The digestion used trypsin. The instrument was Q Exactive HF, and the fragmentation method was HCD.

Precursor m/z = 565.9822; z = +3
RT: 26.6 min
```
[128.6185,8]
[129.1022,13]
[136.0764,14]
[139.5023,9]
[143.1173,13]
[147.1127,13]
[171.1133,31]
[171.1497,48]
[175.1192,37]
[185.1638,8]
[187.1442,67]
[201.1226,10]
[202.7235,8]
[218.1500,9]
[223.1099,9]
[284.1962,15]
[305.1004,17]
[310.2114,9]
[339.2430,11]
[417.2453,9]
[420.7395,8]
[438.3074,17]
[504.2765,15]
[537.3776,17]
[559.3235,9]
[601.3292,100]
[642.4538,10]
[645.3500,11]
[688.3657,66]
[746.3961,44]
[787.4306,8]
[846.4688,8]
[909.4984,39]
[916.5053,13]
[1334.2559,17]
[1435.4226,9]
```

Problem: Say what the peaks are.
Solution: 175.1192 = y1, 201.1226 = SL internal, 310.2114 = PIV internal, 339.2430 = b3, 417.2453 = y3, 438.3074 = b4, 504.2765 = y4, 537.3776 = b5, 601.3292 = y5, 688.3657 = y6, 787.4306 = y7, 909.4984 = b8

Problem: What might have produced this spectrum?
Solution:
1. KPIVVQEDVSPSLER (99%)